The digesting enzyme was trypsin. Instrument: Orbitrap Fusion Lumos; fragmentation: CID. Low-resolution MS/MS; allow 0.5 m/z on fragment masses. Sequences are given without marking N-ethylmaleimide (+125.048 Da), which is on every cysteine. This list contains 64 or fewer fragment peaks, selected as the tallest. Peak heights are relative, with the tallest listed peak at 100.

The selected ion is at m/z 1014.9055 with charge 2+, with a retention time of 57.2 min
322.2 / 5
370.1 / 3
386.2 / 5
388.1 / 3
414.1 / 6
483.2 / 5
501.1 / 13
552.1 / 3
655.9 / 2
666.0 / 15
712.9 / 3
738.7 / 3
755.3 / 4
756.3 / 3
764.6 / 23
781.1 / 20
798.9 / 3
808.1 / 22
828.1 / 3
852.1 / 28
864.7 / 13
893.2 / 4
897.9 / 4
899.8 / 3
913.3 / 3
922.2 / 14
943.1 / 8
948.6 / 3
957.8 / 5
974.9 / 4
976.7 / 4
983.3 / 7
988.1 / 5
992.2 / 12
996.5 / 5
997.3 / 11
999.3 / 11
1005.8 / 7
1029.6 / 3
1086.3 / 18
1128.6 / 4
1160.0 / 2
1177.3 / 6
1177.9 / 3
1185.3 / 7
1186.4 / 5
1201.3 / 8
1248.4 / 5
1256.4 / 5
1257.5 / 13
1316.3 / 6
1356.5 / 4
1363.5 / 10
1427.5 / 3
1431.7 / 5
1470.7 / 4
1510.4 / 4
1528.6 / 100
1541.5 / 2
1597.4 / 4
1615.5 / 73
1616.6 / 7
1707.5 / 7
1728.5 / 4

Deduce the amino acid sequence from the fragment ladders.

Precursor neutral mass is 2027.796 Da (m/z 1014.9055, charge state 2+).

y-ion series, C-terminus onward, starting at 19.018 (water plus a proton):
y2 322.2: +303.2 = a gap consistent with F + R, or M(+15.99) + R
y4 552.1: +229.9 = a gap consistent with D + D, or E + T, or M + V
y5 666.0: +113.9 = N
y6 781.1: +115.1 = D
y7 852.1: +71.0 = A
y8 999.3: +147.2 = F
y9 1086.3: +87.0 = S
y10 1201.3: +115.0 = D
y11 1316.3: +115.0 = D
y13 1528.6: +212.3 = a gap consistent with D + P, or L/I + V
y14 1615.5: +86.9 = S
y15 1728.5: +113.0 = L/I
The last y ion falls 300.3 short of MH+, which corresponds to a gap consistent with H + Y, or N + W

Take a proton (1.007) as the start and read the b series from the N-terminus:
b 414.1: +413.1 = a gap of unknown composition
b 501.1: +87.0 = S
b 828.1: +327.0 = a gap consistent with C(+125.05) + V
b 943.1: +115.0 = D
b 1177.3: +234.2 = a gap consistent with A + Y, or F + S, or H + P, or M(+15.99) + S
b 1248.4: +71.1 = A
b 1363.5: +115.1 = D
b 1707.5: +344.0 = a gap of unknown composition
Last b ion to MH+ minus water: 303.3 = a gap consistent with F + R, or M(+15.99) + R

These singly charged ions give only part of the sequence: {300.3}LS{212.3}DDSFADN{229.9}{303.2}. Read L as L or I.

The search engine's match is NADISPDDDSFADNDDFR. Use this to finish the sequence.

The gap of 300.3 is NAD, calculated 300.107.
The gap of 212.3 is PD, calculated 212.080.
The gap of 229.9 is DD, calculated 230.054.
The gap of 303.2 is FR, calculated 303.170.
Peptide mass: 2027.798 Da (calculated).

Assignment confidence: confident, 99%
Assigned peaks: 322.2 y2, 386.2 a4, 414.1 b4, 483.2 b5-H2O, 501.1 b5, 552.1 y4, 666.0 y5, 764.6 y13^2, 781.1 y6, 808.1 y14^2, 828.1 b8, 852.1 y7, 864.7 y15^2, 922.2 y16^2, 943.1 b9, 957.8 y17^2, 999.3 y8, 1005.8 prec-H2O^2, 1086.3 y9, 1177.3 b11, 1201.3 y10, 1248.4 b12, 1316.3 y11, 1363.5 b13, 1510.4 y13-H2O, 1528.6 y13, 1597.4 y14-H2O, 1615.5 y14, 1616.6 y14 isotope, 1707.5 b16, 1728.5 y15